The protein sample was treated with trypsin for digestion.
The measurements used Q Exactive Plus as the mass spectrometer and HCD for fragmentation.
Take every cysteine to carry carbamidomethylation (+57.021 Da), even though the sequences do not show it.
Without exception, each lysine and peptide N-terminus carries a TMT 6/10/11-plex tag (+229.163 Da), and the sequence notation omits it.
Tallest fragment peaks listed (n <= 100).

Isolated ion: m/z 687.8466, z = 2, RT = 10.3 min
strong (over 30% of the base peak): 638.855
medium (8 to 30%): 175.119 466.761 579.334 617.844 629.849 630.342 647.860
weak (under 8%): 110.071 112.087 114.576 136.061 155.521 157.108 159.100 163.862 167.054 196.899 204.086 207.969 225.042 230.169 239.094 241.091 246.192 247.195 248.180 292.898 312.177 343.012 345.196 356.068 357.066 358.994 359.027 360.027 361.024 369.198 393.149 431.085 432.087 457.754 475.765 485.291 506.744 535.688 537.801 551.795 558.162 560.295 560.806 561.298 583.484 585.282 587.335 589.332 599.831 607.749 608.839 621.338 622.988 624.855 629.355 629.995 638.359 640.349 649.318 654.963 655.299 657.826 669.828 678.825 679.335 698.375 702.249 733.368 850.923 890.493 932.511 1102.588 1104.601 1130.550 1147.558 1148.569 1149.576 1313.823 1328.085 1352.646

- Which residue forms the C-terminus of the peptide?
  R = arginine.

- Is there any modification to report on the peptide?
  Yes. On the peptide: phosphorylation on S4.

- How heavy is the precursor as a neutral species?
  Using (m/z − 1.00728) × 2, the mass is 1373.679 Da.

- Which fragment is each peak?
  175.119: y_1 +R
312.177: y_2 +H
369.198: y_3 +G
579.334: y_5 +PI
345.196: b_1 +D
629.355: b_3 +QR
157.108: y_1-H2O
932.511: y_8-H3PO4
466.761: y_8-H3PO4 2+
506.744: y_8-H2O 2+
698.375: b_4-H3PO4
1102.588: b_8-H3PO4
551.795: b_8-H3PO4 2+
638.855: precursor-H3PO4 2+
679.335: precursor-NH3 2+
110.071: H immonium
112.087: R-NH3 immonium
230.169: cleaved tag

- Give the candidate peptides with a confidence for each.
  {"DQRS(ph)PIGHR": "confident"}